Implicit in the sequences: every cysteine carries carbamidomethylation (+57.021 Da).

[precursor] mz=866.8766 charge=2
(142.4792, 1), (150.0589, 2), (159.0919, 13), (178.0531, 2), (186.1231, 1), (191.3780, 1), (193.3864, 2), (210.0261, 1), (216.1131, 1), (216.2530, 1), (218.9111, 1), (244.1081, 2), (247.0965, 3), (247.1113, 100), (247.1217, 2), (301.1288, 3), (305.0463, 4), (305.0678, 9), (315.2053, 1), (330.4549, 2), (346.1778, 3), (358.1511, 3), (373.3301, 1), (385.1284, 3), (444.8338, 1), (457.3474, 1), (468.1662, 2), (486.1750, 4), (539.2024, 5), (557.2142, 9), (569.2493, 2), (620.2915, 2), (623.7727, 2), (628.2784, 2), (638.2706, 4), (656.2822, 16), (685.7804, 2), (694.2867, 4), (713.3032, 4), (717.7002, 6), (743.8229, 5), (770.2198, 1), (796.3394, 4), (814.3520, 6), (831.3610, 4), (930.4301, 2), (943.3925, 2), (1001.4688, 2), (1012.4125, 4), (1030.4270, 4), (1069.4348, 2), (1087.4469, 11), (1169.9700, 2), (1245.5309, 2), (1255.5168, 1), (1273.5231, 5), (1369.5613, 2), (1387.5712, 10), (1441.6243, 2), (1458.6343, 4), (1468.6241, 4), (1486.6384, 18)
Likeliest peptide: SCHTAVGTSEGWNVPM (confidence 0.99)
Modifications: only the fixed ones
Monoisotopic mass: 1731.7345 Da
Error: +2.4 ppm
Matched intensity: 80%
Measured neutral mass: 1731.739 Da
Order taken from the database: S1-H3, S9-E10
Fragment matches: y1 150.0589, imm W 159.0919, int GW-CO 216.1131, int GW 244.1081, y2 247.1113, int WN 301.1288, y3 346.1778, int GWN 358.1511, b3 385.1284, b4-H2O 468.1662, b4 486.1750, b5-H2O 539.2024, b5 557.2142, b6-H2O 638.2706, b6 656.2822, b13-NH3(2+) 685.7804, b13(2+) 694.2867, b7 713.3032, b14(2+) 743.8229, b8-H2O 796.3394, b8 814.3520, b10-H2O 1012.4125, b10 1030.4270, b11-H2O 1069.4348, b11 1087.4469, a12 1245.5309, b12-H2O 1255.5168, b12 1273.5231, b13-H2O 1369.5613, b13 1387.5712, a14 1458.6343, b14-H2O 1468.6241, b14 1486.6384

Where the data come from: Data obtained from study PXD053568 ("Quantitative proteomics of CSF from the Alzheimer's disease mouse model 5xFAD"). In terms of species, the sample is from Mus musculus. Sample details: material: cerebrospinal fluid. The proteins had been digested by trypsin. Fragmentation was carried out by HCD, with Q Exactive HF as the instrument.